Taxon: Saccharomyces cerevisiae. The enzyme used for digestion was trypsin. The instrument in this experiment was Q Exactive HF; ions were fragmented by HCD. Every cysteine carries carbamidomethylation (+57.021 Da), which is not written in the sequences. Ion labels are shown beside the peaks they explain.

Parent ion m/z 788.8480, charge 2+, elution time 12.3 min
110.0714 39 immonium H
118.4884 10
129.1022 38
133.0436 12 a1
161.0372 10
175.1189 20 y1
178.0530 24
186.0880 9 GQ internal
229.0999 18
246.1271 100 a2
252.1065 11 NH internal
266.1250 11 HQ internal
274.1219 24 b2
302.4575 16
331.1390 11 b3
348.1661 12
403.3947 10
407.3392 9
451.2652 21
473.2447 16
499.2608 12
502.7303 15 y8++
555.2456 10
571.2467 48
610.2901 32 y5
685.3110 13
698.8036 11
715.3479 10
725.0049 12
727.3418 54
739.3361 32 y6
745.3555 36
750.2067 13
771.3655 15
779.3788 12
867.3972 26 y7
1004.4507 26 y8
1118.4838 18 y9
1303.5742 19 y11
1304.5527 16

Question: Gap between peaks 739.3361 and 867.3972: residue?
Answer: Gap of 128.0611 observed, consistent with residue mass 128.0586 for glutamine (Q).

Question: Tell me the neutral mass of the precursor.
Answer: The value is 1575.681 Da, the product of (m/z − 1.00728) and 2.

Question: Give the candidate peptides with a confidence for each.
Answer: CIGQNHQEFSSNR (prob. 99%)

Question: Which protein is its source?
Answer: Ubiquitin carboxyl-terminal hydrolase 14 (UBP14, P38237), residues 399 to 411.

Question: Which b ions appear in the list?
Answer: b2 and b3.

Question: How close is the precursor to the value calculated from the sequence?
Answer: Error -2.1 ppm vs. calculated m/z 788.8497.

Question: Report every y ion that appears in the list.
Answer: y1, y5, y6, y7, y8, y9 and y11.